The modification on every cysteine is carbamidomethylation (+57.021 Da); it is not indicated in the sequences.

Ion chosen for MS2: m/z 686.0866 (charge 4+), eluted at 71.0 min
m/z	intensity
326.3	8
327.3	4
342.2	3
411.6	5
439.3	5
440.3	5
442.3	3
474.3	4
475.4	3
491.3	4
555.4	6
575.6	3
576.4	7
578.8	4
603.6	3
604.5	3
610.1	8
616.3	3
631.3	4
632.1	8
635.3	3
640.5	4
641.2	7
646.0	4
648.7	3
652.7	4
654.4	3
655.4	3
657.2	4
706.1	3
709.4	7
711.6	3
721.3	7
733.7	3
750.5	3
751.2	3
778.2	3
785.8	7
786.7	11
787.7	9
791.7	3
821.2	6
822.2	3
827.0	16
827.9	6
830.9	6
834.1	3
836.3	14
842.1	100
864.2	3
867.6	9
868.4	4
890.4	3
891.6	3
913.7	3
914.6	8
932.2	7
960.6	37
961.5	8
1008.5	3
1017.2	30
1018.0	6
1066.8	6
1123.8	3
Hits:
- AFYNNVLGEYEEYVTKLFNYHK | 99%
Calculated mass: 2740.3173 Da; Precursor mass error: -0.0 ppm; Measured neutral mass: 2740.317 Da; Order not fixed by the main ion series: A1-F2, Y3-N5, V6-L7, G8-E9, Y10-E11, E12-K16, L17-K22
Ion assignments: 821.2 is y6+ | 721.3 is y11++ | 867.6 is y13++ | 960.6 is y15++ | 842.1 is y20+++ | 610.1 is b5+ | 1017.2 is y16++ or b17++

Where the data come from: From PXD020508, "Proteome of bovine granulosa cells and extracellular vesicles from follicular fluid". In terms of species, the sample is from Bos taurus. Recorded for this sample: material: granulosa cells; setting: small antral follicles 3-6 mm; extract: SDS-PAGE 10 bands, in-gel trypsin digest. Protease used: trypsin. Measured on LTQ Orbitrap Velos. Fragment m/z values are accurate only to about 0.5.